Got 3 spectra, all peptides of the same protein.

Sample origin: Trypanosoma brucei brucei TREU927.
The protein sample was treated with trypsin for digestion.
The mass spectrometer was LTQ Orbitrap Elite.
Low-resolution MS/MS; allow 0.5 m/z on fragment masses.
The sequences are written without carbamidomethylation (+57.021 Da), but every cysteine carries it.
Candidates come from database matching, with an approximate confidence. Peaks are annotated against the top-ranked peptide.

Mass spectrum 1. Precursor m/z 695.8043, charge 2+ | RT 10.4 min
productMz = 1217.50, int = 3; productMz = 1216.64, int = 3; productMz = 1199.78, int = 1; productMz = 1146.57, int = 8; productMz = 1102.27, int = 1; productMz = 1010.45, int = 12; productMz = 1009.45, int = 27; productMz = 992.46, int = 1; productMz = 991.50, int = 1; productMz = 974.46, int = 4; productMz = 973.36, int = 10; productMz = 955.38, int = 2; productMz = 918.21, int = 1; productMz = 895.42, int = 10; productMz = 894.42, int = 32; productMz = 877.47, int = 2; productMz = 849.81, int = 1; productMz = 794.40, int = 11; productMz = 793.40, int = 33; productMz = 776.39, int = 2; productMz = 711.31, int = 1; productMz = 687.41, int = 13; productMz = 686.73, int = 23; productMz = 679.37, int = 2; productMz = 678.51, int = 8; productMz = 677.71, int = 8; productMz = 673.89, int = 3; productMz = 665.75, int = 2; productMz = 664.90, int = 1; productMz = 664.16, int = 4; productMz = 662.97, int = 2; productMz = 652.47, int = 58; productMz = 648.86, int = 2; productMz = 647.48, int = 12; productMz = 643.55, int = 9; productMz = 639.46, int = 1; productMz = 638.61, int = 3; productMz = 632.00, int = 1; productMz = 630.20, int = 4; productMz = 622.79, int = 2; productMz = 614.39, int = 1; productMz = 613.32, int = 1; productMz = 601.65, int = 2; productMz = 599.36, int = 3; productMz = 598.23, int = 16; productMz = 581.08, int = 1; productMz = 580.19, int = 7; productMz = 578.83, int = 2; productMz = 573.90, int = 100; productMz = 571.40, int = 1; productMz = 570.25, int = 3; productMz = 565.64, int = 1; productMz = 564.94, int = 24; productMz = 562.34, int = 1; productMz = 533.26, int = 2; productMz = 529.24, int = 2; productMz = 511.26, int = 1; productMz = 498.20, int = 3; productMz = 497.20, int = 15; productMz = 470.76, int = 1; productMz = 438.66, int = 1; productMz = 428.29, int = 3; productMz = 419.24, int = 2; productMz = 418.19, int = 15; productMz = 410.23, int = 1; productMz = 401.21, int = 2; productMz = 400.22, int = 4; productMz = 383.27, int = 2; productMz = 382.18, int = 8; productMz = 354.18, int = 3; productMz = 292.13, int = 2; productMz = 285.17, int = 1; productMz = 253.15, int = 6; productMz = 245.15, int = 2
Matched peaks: y3 +QDR 418.19, y4 +D 533.26, y6 +PY 793.40, y7 +T 894.42, y8 +D 1009.45, y9 +H 1146.57, y9++ 573.90, y10++ +F 647.48, b3 +PFH 382.18, b4 +D 497.20, b5 +T 598.23, b8 +PYD 973.36, b10 +QD 1216.64, y3-H2O 400.22, y7-NH3 877.47, y9-H2O++ 564.94, b5-H2O 580.19, a3 354.18, a5 570.25, parent-H2O++ 686.73, b3 13C 383.27, y3 13C 419.24, b4 13C 498.20, b5-H2O 13C 581.08, b5 13C 599.36, y6 13C 794.40, y7 13C 895.42, b8 13C 974.46, y8 13C 1010.45
Top candidate: PFHDTPYDQDR [0.99]

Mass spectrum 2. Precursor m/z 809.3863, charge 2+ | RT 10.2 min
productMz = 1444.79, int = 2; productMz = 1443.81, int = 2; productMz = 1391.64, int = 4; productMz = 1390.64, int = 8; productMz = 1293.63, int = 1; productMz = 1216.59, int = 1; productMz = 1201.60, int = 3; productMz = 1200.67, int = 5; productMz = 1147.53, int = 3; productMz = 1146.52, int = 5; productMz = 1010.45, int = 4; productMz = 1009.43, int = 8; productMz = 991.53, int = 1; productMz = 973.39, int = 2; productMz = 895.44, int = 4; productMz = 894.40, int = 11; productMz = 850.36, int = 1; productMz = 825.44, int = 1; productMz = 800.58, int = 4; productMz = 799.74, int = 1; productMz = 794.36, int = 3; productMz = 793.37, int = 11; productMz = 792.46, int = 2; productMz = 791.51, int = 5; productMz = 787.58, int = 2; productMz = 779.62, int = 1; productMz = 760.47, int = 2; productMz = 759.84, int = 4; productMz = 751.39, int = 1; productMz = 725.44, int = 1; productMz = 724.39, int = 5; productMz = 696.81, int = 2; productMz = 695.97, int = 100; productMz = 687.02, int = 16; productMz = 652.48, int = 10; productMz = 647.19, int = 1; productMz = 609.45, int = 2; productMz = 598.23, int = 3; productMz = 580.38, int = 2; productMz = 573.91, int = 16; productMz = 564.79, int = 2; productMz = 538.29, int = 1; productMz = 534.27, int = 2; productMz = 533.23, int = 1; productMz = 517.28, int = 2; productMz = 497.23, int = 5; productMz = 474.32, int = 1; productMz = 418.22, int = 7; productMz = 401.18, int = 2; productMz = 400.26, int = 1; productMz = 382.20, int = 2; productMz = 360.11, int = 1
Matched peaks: y3 +QDR 418.22, y4 +D 533.23, y6 +PY 793.37, y7 +T 894.40, y8 +D 1009.43, y9 +H 1146.52, y9++ 573.91, y11 +PF 1390.64, y11++ 695.97, y12++ +K 759.84, b6 724.39, b7 +T 825.44, b10 +PYD 1200.67, y3-NH3 401.18, y9-H2O++ 564.79, y11-H2O++ 687.02, parent-H2O++ 800.58, b6 13C 725.44, y6 13C 794.36, y7 13C 895.44, y8 13C 1010.45, y9 13C 1147.53, b10 13C 1201.60, y11 13C 1391.64
Top candidate: VKPFHDTPYDQDR [0.99]

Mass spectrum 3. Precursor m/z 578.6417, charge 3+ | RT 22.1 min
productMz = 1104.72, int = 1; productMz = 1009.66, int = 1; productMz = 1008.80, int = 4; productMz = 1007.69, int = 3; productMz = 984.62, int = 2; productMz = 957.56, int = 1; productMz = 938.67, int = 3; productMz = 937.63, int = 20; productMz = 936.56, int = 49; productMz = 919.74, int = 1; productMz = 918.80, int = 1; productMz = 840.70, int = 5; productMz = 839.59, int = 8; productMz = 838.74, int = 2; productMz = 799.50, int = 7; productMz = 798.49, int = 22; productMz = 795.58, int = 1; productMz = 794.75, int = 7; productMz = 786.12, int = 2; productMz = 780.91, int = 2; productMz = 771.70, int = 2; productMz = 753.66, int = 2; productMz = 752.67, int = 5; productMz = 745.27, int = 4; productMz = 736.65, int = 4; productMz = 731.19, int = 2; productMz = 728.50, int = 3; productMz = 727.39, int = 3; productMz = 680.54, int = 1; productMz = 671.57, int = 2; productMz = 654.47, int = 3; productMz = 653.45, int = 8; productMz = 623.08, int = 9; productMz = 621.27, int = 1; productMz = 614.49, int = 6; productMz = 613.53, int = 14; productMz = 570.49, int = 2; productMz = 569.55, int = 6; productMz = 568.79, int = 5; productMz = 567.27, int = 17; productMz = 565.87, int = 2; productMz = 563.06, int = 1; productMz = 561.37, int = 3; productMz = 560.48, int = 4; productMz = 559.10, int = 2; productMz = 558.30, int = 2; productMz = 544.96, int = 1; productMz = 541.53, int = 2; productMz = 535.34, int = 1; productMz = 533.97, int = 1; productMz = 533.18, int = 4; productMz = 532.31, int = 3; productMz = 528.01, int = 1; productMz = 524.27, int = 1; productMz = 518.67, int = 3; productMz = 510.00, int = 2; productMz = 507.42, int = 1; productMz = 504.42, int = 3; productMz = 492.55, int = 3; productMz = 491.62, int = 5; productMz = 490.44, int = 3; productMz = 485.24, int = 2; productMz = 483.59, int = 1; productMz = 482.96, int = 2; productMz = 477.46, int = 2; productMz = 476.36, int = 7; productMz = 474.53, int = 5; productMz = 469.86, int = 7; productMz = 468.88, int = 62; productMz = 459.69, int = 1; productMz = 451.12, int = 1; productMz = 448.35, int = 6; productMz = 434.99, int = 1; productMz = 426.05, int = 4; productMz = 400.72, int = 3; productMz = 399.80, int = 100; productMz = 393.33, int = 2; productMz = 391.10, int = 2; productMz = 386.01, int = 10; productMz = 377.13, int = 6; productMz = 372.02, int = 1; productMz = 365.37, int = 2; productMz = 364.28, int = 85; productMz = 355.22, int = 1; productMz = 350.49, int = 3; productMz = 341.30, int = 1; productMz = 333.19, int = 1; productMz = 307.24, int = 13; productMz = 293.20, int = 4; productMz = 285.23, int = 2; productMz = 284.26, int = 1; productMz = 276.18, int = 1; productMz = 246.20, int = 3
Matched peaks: y4 490.44, y5 +Y 653.45, y7 +SV 839.59, y8 +P 936.56, y8++ 468.88, y9 +A 1007.69, y9++ 504.42, b4 476.36, b5 +H 613.53, b5++ 307.24, b6 +N 727.39, b6++ 364.28, b7 +A 798.49, b7++ 399.80, b11++ 623.08, b4 13C 477.46, b5 13C 614.49, y5 13C 654.47, b7 13C 799.50, y7 13C 840.70, y8 13C 937.63
Top candidate: RGVYHNAPSVYPFVK [0.99]

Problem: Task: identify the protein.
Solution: Uncharacterized protein (Tb11.01.1600, Q383U6).

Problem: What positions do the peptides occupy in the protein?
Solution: RGVYHNAPSVYPFVK (10-24), VKPFHDTPYDQDR (23-35), PFHDTPYDQDR (25-35).

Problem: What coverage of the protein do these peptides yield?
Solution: The peptides cover 26 of the 197 residues, i.e. 13%.